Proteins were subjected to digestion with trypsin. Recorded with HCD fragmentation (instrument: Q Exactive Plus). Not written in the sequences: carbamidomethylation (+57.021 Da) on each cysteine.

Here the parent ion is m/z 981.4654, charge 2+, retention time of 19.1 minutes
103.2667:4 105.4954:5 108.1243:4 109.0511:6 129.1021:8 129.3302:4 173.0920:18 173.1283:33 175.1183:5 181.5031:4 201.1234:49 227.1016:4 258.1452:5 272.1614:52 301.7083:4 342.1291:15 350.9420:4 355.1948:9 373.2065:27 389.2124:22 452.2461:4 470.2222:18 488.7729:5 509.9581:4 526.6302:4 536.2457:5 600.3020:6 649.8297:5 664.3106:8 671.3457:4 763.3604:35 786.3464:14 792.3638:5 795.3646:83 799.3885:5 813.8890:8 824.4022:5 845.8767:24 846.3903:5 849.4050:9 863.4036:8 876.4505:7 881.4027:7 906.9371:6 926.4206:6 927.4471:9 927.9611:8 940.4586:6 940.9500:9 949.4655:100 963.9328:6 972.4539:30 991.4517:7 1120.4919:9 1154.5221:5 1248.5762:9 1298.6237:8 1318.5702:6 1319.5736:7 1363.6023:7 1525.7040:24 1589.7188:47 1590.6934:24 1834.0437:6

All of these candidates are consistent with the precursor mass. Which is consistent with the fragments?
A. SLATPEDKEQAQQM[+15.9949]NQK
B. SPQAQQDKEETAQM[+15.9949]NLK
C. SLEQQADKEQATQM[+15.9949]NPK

The answer is A.

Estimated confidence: 99%
Peaks accounted for: y1-18 (129.1021), int AT (173.0920), a2 (173.1283), b2 (201.1234), int PE (227.1016), y2-17 (258.1452), b3 (272.1614), int PED (342.1291), b4-18 (355.1948), b4 (373.2065), y3 (389.2124), b5-18 (452.2461), int PEDK (470.2222), y4 (536.2457), y5 (664.3106), y13-64(2+) (763.3604), y13-18(2+) (786.3464), y6 (792.3638), y13(2+) (795.3646), y14-64(2+) (813.8890), b8-18 (824.4022), y14(2+) (845.8767), y7-17 (846.3903), y15-64(2+) (849.4050), y7 (863.4036), y15(2+) (881.4027), p-64(2+) (949.4655), p-18(2+) (972.4539), y8 (991.4517), y9 (1120.4919), y10 (1248.5762), b12 (1298.6237), y11 (1363.6023), y13 (1589.7188)